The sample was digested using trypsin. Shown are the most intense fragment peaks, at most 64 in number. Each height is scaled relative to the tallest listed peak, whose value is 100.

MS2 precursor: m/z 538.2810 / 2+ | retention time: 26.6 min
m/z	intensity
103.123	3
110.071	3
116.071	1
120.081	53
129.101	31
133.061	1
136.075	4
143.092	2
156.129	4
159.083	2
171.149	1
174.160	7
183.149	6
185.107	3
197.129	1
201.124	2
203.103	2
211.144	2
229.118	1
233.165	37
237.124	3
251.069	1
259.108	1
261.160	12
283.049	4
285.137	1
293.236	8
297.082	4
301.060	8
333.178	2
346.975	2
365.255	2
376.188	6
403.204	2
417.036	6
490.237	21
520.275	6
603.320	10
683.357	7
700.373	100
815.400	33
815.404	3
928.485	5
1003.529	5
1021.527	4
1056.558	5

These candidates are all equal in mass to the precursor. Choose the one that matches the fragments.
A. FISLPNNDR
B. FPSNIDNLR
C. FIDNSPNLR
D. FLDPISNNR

Which one? D, FLDPISNNR.

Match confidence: 99%
Peak annotations:
mz,ion
120.081,Imm-F
183.149,PI-CO internal
201.124,IS internal
211.144,PI internal
229.118,LD internal
233.165,a2+
261.160,b2+
376.188,b3+
403.204,y3+
490.237,y4+
603.320,y5+
700.373,y6+
815.400,y7+
928.485,y8+